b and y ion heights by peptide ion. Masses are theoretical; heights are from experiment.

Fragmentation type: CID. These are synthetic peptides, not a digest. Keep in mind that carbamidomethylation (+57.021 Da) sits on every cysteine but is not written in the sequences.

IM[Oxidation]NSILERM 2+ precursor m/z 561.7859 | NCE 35
- 261.127;999 b2
- 306.159;118 y2
- 331.189;91 y5^2
- 375.170;88 b3
- 431.726;250 y7^2
- 435.202;414 y3
- 462.202;268 b4
- 548.286;457 y4
- 575.286;37 b5
- 661.370;66 y5
- 688.370;49 b6
- 748.402;356 y6
- 817.412;64 b7
- 862.445;662 y7
- 973.514;645 b8

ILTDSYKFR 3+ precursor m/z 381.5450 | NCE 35
- 161.597;2 y2^2
- 175.119;14 y1
- 225.645;6 y3^2
- 227.175;999 b2
- 322.187;44 y2
- 328.223;25 b3
- 350.692;635 y5^2
- 411.224;1 b7^2
- 443.250;50 b4
- 450.282;149 y3
- 530.282;5 b5
- 613.346;11 y4
- 693.345;2 b6
- 700.378;30 y5
- 815.405;8 y6
- 821.440;1 b7
- 916.452;1 y7

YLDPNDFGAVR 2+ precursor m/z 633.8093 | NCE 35
- 274.187;24 y2
- 275.161;2 y5^2
- 277.155;234 b2
- 345.224;11 y3
- 389.696;8 y7^2
- 392.182;423 b3
- 402.246;88 y4
- 438.222;166 y8^2
- 489.234;13 b4
- 495.736;471 y9^2
- 549.314;134 y5
- 552.278;18 y10^2
- 603.277;10 b5
- 664.341;31 y6
- 718.304;74 b6
- 778.384;35 y7
- 865.373;37 b7
- 875.437;999 y8
- 922.394;9 b8
- 990.464;834 y9
- 993.431;19 b9
- 1092.500;31 b10
- 1103.548;17 y10

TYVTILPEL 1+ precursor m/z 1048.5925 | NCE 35
- 358.197;132 y3
- 364.187;27 b3
- 465.234;32 b4
- 471.281;365 y4
- 578.318;202 b5
- 584.365;35 y5
- 685.413;49 y6
- 691.403;999 b6
- 784.482;25 y7
- 788.455;26 b7
- 917.498;95 b8

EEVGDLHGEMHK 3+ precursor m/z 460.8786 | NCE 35
- 147.113;2 y1
- 208.110;2 y3^2
- 259.092;5 b2
- 284.172;1 y2
- 301.142;5 y5^2
- 358.161;2 b3
- 369.671;15 y6^2
- 390.680;2 b7^2
- 415.182;3 b4
- 415.212;3 y3
- 419.190;1 b8^2
- 426.213;146 y7^2
- 483.712;78 b9^2
- 483.727;78 y8^2
- 512.237;999 y9^2
- 530.209;9 b5
- 544.255;1 y4
- 549.232;1 b10^2
- 561.772;376 y10^2
- 601.276;4 y5
- 617.761;6 b11^2
- 626.293;5 y11^2
- 643.293;1 b6
- 738.335;1 y6
- 851.419;1 y7
- 1097.457;1 b10

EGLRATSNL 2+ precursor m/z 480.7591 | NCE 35
- 187.071;122 b2
- 246.145;222 y2
- 264.150;33 b5^2
- 300.155;36 b3
- 314.674;17 b6^2
- 331.185;101 y6^2
- 333.177;353 y3
- 358.190;68 b7^2
- 415.212;999 b8^2
- 505.262;81 y5
- 527.294;93 b5
- 628.341;357 b6
- 661.363;121 y6
- 715.373;198 b7
- 774.447;184 y7
- 829.416;327 b8
- 831.468;156 y8

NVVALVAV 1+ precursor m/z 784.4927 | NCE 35
- 288.192;1 y3
- 313.187;25 b3
- 384.224;53 b4
- 401.276;10 y4
- 472.313;19 y5
- 497.308;308 b5
- 571.381;24 y6
- 596.377;999 b6
- 667.414;656 b7
- 670.450;1 y7

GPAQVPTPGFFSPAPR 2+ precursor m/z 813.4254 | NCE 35
- 272.172;4 y2
- 343.209;1 y3
- 354.177;24 b4
- 440.262;13 y4
- 453.246;134 b5
- 488.256;7 y9^2
- 527.294;21 y5
- 550.298;4 b6
- 587.306;17 y11^2
- 636.840;10 y12^2
- 651.346;38 b7
- 674.362;17 y6
- 700.870;9 y13^2
- 736.388;5 y14^2
- 748.399;2 b8
- 784.915;11 y15^2
- 805.420;4 b9
- 821.430;2 y7
- 878.452;4 y8
- 952.489;8 b10
- 975.505;99 y9
- 1076.552;14 y10
- 1099.557;17 b11
- 1173.605;999 y11
- 1186.589;14 b12
- 1272.674;76 y12
- 1283.642;1 b13
- 1354.679;8 b14
- 1400.732;2 y13
- 1451.732;1 b15
- 1471.769;2 y14

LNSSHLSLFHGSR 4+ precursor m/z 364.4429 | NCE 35
- 175.119;2 y1
- 201.771;5 y5^3
- 228.134;83 b2
- 239.466;1 y6^3
- 262.151;4 y2
- 268.477;1 y7^3
- 270.132;16 b5^2
- 302.154;8 y5^2
- 306.171;10 y8^3
- 315.166;5 b3
- 319.172;36 y3
- 326.674;6 b6^2
- 351.858;55 y9^3
- 358.696;6 y6^2
- 370.190;1 b7^2
- 379.533;9 b10^3
- 380.868;42 y10^3
- 398.540;6 b11^3
- 402.198;56 b4
- 402.212;56 y7^2
- 409.879;914 y11^3
- 427.551;2 b12^3
- 447.893;999 y12^3
- 456.231;11 y4
- 458.754;71 y8^2
- 500.267;1 b9^2
- 527.283;22 y9^2
- 539.257;5 b5
- 570.799;17 y10^2
- 603.300;2 y5
- 614.315;4 y11^2
- 716.384;1 y6
- 739.373;1 b7
- 803.416;1 y7
- 852.457;1 b8
- 916.500;1 y8

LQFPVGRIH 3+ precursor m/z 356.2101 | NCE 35
- 156.077;35 y1
- 213.135;35 y3^2
- 241.645;3 y4^2
- 242.150;179 b2
- 269.161;3 y2
- 291.180;11 y5^2
- 339.706;114 y6^2
- 389.218;11 b3
- 399.735;3 b7^2
- 413.240;999 y7^2
- 425.262;2 y3
- 456.277;6 b8^2
- 477.269;79 y8^2
- 482.283;41 y4
- 486.271;10 b4
- 581.352;22 y5
- 585.340;1 b5
- 642.361;1 b6
- 678.405;13 y6
- 798.462;1 b7

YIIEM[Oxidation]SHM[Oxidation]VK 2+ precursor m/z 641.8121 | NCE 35
- 246.181;43 y2
- 277.155;341 b2
- 309.157;2 y5^2
- 382.675;23 y6^2
- 390.239;107 b3
- 393.217;239 y3
- 447.196;29 y7^2
- 503.738;999 y8^2
- 519.225;136 b8^2
- 519.281;136 b4
- 530.276;129 y4
- 560.280;108 y9^2
- 568.759;22 b9^2
- 617.308;238 y5
- 666.317;27 b5
- 753.349;32 b6
- 764.343;276 y6
- 890.408;114 b7
- 893.386;500 y7
- 1006.470;609 y8
- 1037.443;86 b8
- 1119.554;6 y9
- 1136.511;182 b9

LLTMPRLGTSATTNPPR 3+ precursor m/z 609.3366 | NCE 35
- 175.119;2 y1
- 185.116;27 y3^2
- 227.175;97 b2
- 242.137;8 y4^2
- 272.172;3 y2
- 292.661;4 y5^2
- 328.223;48 b3
- 343.185;21 y6^2
- 369.224;152 y3
- 378.704;4 y7^2
- 413.254;35 b7^2
- 422.220;11 y8^2
- 459.264;26 b4
- 483.267;78 y4
- 492.289;7 b9^2
- 501.254;19 y10^2
- 535.805;40 b10^2
- 556.316;8 b5
- 571.324;56 b11^2
- 584.315;93 y5
- 621.847;32 b12^2
- 672.371;32 b13^2
- 684.373;326 y13^2
- 685.363;140 y6
- 712.417;10 b6
- 729.393;101 b14^2
- 749.893;123 y14^2
- 756.400;32 y7
- 777.919;8 b15^2
- 800.417;999 y15^2
- 825.502;4 b7
- 826.445;14 b16^2
- 843.432;17 y8
- 856.959;20 y16^2
- 882.523;9 b8
- 944.480;5 y9
- 983.571;9 b9
- 1001.501;2 y10
- 1070.603;9 b10
- 1141.640;5 b11
- 1242.688;1 b12
- 1457.778;1 b14